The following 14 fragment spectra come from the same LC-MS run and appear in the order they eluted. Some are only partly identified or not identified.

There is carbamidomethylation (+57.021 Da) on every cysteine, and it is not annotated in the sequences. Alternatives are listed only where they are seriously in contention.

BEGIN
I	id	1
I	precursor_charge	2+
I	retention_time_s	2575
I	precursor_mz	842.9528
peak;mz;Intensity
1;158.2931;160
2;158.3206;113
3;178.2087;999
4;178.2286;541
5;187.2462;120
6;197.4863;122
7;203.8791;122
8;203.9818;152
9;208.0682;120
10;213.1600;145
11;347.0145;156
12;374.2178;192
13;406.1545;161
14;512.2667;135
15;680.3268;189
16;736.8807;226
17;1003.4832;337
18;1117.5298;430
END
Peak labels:
374.2178  y3 +AQR
1003.4832  y9
1117.5298  y10 +N
680.3268  y11++ +K(+114.04)
736.8807  y12++ +L
213.1600  b2 +VI
Call: VILK(+114.04)NSQGEEVAQR
Match probability: 90%
Lower-ranked matches: n/a
Modifications: a diglycine remnant of ubiquitin on K4 | Protein match: Lamin-B1 (LMNB1, P20700) | Precursor neutral mass: 1683.891 Da

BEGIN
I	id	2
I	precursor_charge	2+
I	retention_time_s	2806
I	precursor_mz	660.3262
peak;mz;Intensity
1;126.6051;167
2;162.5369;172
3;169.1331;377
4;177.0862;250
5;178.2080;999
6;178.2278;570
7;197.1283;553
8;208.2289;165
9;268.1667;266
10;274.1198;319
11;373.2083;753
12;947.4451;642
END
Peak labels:
177.0862  y2 +AS
373.2083  y4 +PV
274.1198  b2 +LC
947.4451  b7
268.1667  APV internal
Call: LCQK(+114.04)TMAPVAS
Match probability: 90%
Lower-ranked matches: n/a
Modifications: a diglycine remnant of ubiquitin on K4 | Protein match: Replication factor C subunit 2 (RFC2, P35250) | Precursor neutral mass: 1318.638 Da

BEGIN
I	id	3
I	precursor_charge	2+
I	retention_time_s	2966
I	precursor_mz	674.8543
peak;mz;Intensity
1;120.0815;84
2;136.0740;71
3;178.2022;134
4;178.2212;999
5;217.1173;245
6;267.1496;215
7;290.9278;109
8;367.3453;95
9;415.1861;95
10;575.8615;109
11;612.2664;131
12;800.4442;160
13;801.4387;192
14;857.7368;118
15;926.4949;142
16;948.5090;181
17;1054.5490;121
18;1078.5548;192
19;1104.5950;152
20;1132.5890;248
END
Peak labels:
217.1173  y2 +PT
926.4949  y7
1054.5490  y8 +Q
1132.5890  b8
267.1496  a2
1104.5950  a8
120.0815  imm(F)
Call: FFQDK(+114.04)RPVPT
Match probability: 90%
Lower-ranked matches: n/a
Modifications: a diglycine remnant of ubiquitin on K5 | Protein match: Transmembrane emp24 domain-containing protein 1 (TMED1, Q13445) | Precursor neutral mass: 1347.694 Da

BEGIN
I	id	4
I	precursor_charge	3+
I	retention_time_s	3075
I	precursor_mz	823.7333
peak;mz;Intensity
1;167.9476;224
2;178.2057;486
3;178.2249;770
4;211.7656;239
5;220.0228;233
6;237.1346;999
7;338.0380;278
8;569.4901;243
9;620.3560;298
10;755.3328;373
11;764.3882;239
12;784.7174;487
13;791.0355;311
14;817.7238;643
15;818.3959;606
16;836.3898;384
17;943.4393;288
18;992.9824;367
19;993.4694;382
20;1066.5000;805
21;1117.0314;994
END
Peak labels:
836.3898  y13++
943.4393  y15++ +VD
992.9824  y16++ +V
1066.5000  y17++ +F
1117.0314  y18++ +T
237.1346  b2 +VH
817.7238  precursor-H2O+++
Call: VHTFVVDCSNREDIYSSAK(+114.04)K
Match probability: 55%
Lower-ranked matches: VHTFVVDCSNREDIYSSAKK(+114.04) [30%]
Protein match: Estradiol 17-beta-dehydrogenase 11 (HSD17B11, Q8NBQ5) | Precursor neutral mass: 2468.178 Da

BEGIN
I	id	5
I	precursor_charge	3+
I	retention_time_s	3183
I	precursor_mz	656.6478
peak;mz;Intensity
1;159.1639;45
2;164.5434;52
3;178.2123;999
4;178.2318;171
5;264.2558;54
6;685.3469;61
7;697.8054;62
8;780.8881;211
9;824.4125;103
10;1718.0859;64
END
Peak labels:
780.8881  y13++
824.4125  y14++ +S
Call: (+42.01)-MFSPDQENHPSK(+114.04)APVK
Match probability: 40%
Lower-ranked matches: (+42.01)-MFSPDQENHPSKAPVK(+114.04) [20%]
Precursor neutral mass: 1966.922 Da

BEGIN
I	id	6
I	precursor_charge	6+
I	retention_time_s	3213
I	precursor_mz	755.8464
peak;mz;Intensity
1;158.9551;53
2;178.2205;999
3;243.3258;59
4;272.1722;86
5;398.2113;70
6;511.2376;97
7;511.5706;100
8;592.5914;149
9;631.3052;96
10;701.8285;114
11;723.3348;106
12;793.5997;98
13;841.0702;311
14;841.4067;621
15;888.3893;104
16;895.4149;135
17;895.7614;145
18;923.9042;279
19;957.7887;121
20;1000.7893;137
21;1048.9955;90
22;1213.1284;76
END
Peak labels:
272.1722  y2 +PR
841.0702  y22+++
701.8285  b12++
511.2376  b13+++ +E
888.3893  b15++ +ED
592.5914  b15+++
923.9042  b16++ +A
511.5706  b13+++ 13C
841.4067  y22+++ 13C
Call: HSLEGHLRDENNEEDAYPDNVHAAAEEK(+114.04)SAIQANDHHPR
Match probability: 60%
Lower-ranked matches: n/a
Precursor neutral mass: 4529.035 Da

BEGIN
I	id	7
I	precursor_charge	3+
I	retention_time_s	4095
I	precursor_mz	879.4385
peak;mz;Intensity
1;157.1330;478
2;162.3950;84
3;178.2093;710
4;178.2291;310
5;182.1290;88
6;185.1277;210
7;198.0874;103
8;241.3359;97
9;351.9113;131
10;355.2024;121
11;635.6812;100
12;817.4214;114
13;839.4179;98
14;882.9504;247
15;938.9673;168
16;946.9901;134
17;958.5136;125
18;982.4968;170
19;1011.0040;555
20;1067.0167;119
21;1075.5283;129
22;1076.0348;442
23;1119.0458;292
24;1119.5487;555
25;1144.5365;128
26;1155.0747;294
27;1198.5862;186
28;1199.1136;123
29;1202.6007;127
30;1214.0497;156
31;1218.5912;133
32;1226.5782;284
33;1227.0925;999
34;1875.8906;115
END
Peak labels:
958.5136  y7
882.9504  y14++
982.4968  y16++ +AQ
1011.0040  y17++ +G
1075.5283  y18++ +E
1119.0458  y19++ +S
1226.5782  y22++ +GSA
185.1277  b2 +AI
1067.0167  y18-NH3++
157.1330  a2
1119.5487  y19++ 13C
Call: AIGSASEGAQSSLQEVYHKSMTLK(+114.04)
Match probability: 70%
Lower-ranked matches: AIGSASEGAQSSLQEVYHK(+114.04)SMTLK [20%]
Protein match: Proteasome subunit alpha type-5 (PSMA5, P28066) | Precursor neutral mass: 2635.294 Da

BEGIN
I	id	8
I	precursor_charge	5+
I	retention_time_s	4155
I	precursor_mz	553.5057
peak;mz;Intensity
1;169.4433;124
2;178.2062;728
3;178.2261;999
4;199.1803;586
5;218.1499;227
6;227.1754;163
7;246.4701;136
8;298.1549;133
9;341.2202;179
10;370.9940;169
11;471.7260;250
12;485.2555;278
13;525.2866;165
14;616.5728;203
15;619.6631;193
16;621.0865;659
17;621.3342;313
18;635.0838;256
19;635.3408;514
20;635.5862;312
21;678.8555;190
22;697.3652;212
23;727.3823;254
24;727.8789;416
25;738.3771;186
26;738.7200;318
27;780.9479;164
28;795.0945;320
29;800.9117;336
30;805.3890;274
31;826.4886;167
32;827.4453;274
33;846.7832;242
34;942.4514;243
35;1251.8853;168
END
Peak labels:
218.1499  y2 +AK
805.3890  y7
942.4514  y8 +H
471.7260  y8++
635.3408  y11++ +LLT
678.8555  y12++ +S
727.3823  y13++ +P
485.2555  y13+++
800.9117  y14++ +F
619.6631  y17+++ +AGK
738.3771  y19+++ +NK(+114.04)
795.0945  y21+++ +GL
827.4453  y22+++ +P
227.1754  b2 +IL
199.1803  a2
727.8789  y13++ 13C
Call: ILGPGLNK(+114.04)AGKFPSLLTHNENMVAK
Match probability: 55%
Lower-ranked matches: ILGPGLNKAGK(+114.04)FPSLLTHNENMVAK [40%]
Protein match: Large ribosomal subunit protein uL1 (RPL10A, P62906) | Precursor neutral mass: 2762.492 Da

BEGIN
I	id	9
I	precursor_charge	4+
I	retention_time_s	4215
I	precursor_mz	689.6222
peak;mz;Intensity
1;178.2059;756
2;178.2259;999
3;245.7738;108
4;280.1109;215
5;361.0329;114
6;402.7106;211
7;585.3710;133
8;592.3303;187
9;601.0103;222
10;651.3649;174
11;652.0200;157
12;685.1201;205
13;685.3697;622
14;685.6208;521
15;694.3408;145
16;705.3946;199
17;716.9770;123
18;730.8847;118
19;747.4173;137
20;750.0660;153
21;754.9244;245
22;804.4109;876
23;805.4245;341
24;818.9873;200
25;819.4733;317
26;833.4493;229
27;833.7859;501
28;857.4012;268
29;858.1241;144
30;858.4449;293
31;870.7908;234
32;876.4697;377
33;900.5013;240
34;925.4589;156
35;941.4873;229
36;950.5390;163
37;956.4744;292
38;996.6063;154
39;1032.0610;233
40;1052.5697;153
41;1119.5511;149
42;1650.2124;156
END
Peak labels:
592.3303  y6
804.4109  y8 +PD
402.7106  y8++
941.4873  y9 +H
705.3946  y13++
754.9244  y14++ +V
818.9873  y15++ +K
900.5013  y16++ +Y
833.4493  y22+++
876.4697  y23+++ +E
694.3408  b6
857.4012  b7 +Y
956.4744  b8 +V
1119.5511  b9 +Y
651.3649  b16+++
685.1201  precursor-H2O++++
685.3697  precursor-NH3++++
685.6208  precursor-NH3++++ 13C
833.7859  y22+++ 13C
Call: KESYSVYVYKVLKQVHPDTGISSK
Match probability: 90%
Lower-ranked matches: n/a
Modifications: none | Precursor neutral mass: 2754.460 Da

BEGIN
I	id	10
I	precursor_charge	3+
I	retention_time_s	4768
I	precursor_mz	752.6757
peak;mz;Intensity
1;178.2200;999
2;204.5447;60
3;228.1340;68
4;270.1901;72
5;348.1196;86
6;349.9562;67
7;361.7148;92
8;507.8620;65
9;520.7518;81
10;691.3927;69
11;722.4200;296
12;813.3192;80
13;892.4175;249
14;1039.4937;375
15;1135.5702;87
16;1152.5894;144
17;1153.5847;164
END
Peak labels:
892.4175  y6
1039.4937  y7 +F
1152.5894  y8 +I
228.1340  b2 +VQ
813.3192  b6
1153.5847  y8 13C
Call: VQDCYFYQIFMEK(+114.04)NEK
Match probability: 85%
Lower-ranked matches: n/a
Modifications: a diglycine remnant of ubiquitin on K13 | Protein match: Ubiquitin carboxyl-terminal hydrolase CYLD (CYLD, Q9NQC7) | Precursor neutral mass: 2255.005 Da

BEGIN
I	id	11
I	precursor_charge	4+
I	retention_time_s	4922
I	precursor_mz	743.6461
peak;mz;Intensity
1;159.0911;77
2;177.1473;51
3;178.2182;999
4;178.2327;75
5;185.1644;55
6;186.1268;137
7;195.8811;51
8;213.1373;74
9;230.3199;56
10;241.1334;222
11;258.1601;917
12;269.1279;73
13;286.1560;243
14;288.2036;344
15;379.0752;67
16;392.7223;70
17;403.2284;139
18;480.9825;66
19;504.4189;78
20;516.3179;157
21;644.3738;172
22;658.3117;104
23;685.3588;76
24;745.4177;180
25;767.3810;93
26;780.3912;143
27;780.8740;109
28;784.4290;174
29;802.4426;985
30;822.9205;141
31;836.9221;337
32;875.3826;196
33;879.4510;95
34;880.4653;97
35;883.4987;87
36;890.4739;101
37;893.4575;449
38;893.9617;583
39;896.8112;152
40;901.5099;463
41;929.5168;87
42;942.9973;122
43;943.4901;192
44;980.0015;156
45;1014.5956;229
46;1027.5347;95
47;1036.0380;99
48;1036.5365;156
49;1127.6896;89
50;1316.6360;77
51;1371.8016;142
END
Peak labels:
288.2036  y2 +LR
403.2284  y3 +D
516.3179  y4 +I
644.3738  y5 +Q
745.4177  y6 +T
802.4426  y7 +G
901.5099  y8 +V
1014.5956  y9 +L
1127.6896  y10 +L
1371.8016  y12 +PF
286.1560  b2 +WV
1036.0380  b16++
784.4290  y7-H2O
392.7223  y7-H2O++
883.4987  y8-H2O
258.1601  a2
159.0911  imm(W)
1036.5365  b16++ 13C
Call: WVPEITHHCPK(+114.04)TPFLLVGTQIDLR
Match probability: 90%
Lower-ranked matches: n/a
Modifications: a diglycine remnant of ubiquitin on K11 | Protein match: Cell division control protein 42 homolog (CDC42, P60953) | Precursor neutral mass: 2970.555 Da

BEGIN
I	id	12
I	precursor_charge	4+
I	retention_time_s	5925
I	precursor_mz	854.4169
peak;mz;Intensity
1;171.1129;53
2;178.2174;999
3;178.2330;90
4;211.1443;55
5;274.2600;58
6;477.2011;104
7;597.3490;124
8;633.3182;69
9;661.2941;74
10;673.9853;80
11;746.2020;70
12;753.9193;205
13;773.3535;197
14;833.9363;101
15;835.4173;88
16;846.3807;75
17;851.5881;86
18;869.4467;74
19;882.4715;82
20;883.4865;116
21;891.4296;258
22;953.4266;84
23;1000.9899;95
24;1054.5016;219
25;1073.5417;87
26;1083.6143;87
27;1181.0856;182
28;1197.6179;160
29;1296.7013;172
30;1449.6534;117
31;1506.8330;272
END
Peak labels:
597.3490  y5
882.4715  y8 +EGV
1197.6179  y11 +DSI
1296.7013  y12 +V
1506.8330  y14 +PI
753.9193  y14++
833.9363  y15++ +C
869.4467  y16++ +A
1181.0856  y21++
891.4296  b7
1054.5016  b8 +Y
661.2941  b5-NH3
211.1443  PI internal
477.2011  PTYD internal
Call: TGNK(+114.04)YNVYPTYDFACPIVDSIEGVTHALR
Match probability: 90%
Lower-ranked matches: n/a
Modifications: a diglycine remnant of ubiquitin on K4 | Protein match: Bifunctional glutamate/proline--tRNA ligase (EPRS1, P07814) | Precursor neutral mass: 3413.638 Da

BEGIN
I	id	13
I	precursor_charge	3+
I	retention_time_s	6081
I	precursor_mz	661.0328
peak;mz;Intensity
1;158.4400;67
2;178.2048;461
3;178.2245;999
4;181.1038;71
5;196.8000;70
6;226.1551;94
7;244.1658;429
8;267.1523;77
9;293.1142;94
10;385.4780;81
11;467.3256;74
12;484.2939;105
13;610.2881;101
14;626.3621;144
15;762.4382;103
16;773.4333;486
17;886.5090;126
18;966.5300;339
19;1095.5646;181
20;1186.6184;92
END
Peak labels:
244.1658  y2 +PK
762.4382  y6
966.5300  y8 +GF
1095.5646  y9 +E
484.2939  b3 +K(+114.04)QL
626.3621  b5 +AA
773.4333  b6 +F
886.5090  b7 +L
226.1551  y2-H2O
293.1142  YE internal
Call: K(+114.04)QLAAFLEGFYEIIPK
Match probability: 90%
Lower-ranked matches: n/a
Modifications: a diglycine remnant of ubiquitin on K1 | Protein match: E3 ubiquitin-protein ligase HUWE1 (HUWE1, Q7Z6Z7) | Precursor neutral mass: 1980.077 Da

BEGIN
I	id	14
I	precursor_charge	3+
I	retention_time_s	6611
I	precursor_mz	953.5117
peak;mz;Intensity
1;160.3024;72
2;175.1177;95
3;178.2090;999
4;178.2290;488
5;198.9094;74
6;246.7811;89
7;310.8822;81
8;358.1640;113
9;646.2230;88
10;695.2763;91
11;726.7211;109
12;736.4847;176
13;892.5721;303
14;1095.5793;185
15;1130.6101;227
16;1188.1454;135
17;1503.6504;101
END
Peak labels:
175.1177  y1 +R
736.4847  y6
892.5721  y8 +GV
1130.6101  y20++
358.1640  b3 +DLE
Call: DLEQLAK(+114.04)MLGHSADETIGVVHLVLR
Match probability: 60%
Lower-ranked matches: n/a
Precursor neutral mass: 2857.513 Da

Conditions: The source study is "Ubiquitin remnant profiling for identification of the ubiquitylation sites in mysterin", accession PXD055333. The biological material was derived from Homo sapiens. Sample conditions: strain: HEK293T; material: cells; genotype: mysterin RING finger and RZ finger mutant (H4014N/H4509A) overexpression; extract: K-ε-GG ubiquitin remnant peptide enrichment. Protein digestion was performed with trypsin. Note that the data were acquired on Orbitrap Fusion Lumos with HCD fragmentation.